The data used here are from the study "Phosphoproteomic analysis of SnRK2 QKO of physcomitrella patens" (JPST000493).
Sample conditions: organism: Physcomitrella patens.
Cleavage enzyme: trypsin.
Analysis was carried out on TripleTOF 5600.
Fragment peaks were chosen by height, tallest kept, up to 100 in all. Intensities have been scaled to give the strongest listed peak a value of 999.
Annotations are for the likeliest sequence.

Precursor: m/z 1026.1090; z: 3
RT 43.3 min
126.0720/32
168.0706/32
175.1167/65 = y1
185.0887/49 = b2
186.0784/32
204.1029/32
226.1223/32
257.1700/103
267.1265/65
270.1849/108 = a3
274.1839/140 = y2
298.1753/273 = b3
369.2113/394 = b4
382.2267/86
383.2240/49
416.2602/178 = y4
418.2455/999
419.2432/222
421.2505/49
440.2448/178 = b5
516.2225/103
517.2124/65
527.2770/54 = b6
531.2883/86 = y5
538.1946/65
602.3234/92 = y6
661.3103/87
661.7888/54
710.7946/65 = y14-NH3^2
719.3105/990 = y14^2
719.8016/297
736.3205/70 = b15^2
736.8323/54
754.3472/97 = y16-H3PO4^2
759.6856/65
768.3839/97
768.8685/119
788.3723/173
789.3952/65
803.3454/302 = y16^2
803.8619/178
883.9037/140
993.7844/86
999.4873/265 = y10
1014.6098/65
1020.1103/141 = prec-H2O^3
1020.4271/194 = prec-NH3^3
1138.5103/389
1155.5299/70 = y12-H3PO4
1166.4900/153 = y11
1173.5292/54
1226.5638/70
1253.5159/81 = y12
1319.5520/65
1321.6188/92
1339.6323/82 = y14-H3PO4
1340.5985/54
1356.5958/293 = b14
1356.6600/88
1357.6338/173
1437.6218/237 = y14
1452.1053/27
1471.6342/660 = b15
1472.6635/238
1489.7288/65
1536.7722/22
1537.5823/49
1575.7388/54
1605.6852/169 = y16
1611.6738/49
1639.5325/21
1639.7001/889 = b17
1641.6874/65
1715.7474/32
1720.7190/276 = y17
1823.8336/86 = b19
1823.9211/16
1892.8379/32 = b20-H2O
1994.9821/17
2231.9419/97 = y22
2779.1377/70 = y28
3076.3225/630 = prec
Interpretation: (+42.01)-AAIAASM(+15.99)GNGSHVMDPAPSSS(+79.97)PNGEADAAVR - 0.75; (+42.01)-AAIAASMGNGSHVM(+15.99)DPAPSSS(+79.97)PNGEADAAVR - 0.20
These differ only in where the modification sits.